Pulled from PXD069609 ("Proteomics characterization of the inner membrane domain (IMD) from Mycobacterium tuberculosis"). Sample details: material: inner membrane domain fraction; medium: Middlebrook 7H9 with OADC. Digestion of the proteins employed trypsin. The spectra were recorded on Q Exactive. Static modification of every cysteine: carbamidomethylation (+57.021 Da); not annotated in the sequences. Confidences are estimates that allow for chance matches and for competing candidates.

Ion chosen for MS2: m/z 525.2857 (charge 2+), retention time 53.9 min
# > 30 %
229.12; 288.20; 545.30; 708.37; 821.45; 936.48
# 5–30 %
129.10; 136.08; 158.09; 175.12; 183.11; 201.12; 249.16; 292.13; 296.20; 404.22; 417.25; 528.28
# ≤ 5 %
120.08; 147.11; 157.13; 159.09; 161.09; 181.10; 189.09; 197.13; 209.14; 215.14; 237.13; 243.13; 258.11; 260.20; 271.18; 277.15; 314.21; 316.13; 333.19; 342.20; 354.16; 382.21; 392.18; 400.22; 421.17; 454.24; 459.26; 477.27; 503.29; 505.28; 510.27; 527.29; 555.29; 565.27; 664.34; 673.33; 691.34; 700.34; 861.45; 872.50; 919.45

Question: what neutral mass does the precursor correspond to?
Neutral mass = 2 × (m/z − 1.00728) = 1048.557 Da.

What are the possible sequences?
1. LDIYQELR (prob. 0.99)

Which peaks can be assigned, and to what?
136.08 (immonium Y) | 158.09 (y1-NH3) | 159.09 (y1-NH3 M+1) | 175.12 (y1) | 201.12 (a2) | 215.14 (internal EL-CO) | 229.12 (b2) | 243.13 (internal EL) | 249.16 (internal IY-CO) | 258.11 (internal QE) | 271.18 (y2-NH3) | 277.15 (internal IY) | 288.20 (y2) | 292.13 (internal YQ) | 314.21 (a3) | 342.20 (b3) | 392.18 (internal DIY) | 400.22 (y3-NH3) | 417.25 (y3) | 421.17 (internal YQE) | 527.29 (y4-H2O) | 528.28 (y4-NH3) | 545.30 (y4) | 691.34 (y5-NH3) | 708.37 (y5) | 821.45 (y6) | 919.45 (y7-NH3) | 936.48 (y7)

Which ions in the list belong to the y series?
y1, y2, y3, y4, y5, y6 and y7.

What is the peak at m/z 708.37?
The m/z 708.37 peak is y5, meaning the last 5 residues (YQELR), charge 1+.

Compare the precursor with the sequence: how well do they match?
Against the calculated m/z of 525.2849, the error is +1.5 ppm.

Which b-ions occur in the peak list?
b2 and b3.